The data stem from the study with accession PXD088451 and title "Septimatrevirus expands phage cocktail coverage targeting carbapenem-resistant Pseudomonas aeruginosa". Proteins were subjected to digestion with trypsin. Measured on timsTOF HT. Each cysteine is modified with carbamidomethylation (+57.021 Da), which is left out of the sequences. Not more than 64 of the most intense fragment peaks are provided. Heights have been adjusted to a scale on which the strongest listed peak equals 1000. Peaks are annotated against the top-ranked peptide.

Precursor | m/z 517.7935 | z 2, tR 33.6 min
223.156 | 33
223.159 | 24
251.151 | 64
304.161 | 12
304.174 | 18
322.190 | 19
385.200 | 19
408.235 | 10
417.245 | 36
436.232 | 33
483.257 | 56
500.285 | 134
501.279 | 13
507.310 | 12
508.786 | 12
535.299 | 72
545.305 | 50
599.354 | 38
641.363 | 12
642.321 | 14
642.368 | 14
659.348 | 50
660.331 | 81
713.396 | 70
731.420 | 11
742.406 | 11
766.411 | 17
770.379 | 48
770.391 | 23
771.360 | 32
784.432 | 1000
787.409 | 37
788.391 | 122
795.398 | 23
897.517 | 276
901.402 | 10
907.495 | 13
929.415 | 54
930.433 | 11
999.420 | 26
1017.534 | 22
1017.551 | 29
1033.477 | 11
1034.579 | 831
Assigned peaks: 223.156: a2+ | 251.151: b2+ | 304.161: y2+ | 304.174: b3-H2O+ | 322.190: b3+ | 408.235: a4+ | 436.232: b4+ | 483.257: y4-NH3+ | 500.285: y4+ | 508.786: p-H2O++ | 535.299: b5+ | 599.354: y5+ | 713.396: y6+ | 731.420: b7+ | 784.432: y7+ | 897.517: y8+ | 1034.579: p+
Match: HIANVPVER [almost certain, 99%]
Molecular formula: C45H75N15O13
Monoisotopic mass: 1033.5669 Da
Mass error: +5.4 ppm
Explained intensity: 77%
Backbone bonds with an ion: 6 of 8